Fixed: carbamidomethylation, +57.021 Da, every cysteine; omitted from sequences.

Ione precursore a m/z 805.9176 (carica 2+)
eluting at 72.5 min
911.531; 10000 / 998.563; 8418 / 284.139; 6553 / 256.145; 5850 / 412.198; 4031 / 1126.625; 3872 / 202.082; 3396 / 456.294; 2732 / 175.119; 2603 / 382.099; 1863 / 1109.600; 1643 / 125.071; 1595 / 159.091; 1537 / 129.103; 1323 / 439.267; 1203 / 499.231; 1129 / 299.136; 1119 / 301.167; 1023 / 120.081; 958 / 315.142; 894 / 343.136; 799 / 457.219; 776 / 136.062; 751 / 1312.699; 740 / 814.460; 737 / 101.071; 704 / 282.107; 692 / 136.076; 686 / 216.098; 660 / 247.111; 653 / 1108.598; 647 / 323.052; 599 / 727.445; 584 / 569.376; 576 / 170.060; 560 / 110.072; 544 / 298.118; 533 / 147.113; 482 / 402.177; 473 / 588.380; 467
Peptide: SNPWQSPSGTLPALR, probability 0.99
PTMs: none | Mass error: -0.4 ppm | Protein: Metaxin-1 (MTX1, Q13505) | Location: 192-206 | Organism: Homo sapiens | Measured neutral mass: 1609.821 Da
Matched peaks:
- y9+, 911.531
- y10+, 998.563
- internal PW, 284.139
- internal PW-CO, 256.145
- internal PWQ, 412.198
- y11+, 1126.625
- b2+, 202.082
- y4+, 456.294
- y1+, 175.119
- y11-NH3+, 1109.600
- W immonium, 159.091
- y4-NH3+, 439.267
- internal PWQS, 499.231
- b3+, 299.136
- y12+, 1312.699
- Q immonium, 101.071
- b3-NH3+, 282.107
- internal QS, 216.098
- y7+, 727.445
- y5+, 569.376
- internal WQS, 402.177

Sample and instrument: The biological material was derived from Homo sapiens. Peptides were fragmented with HCD.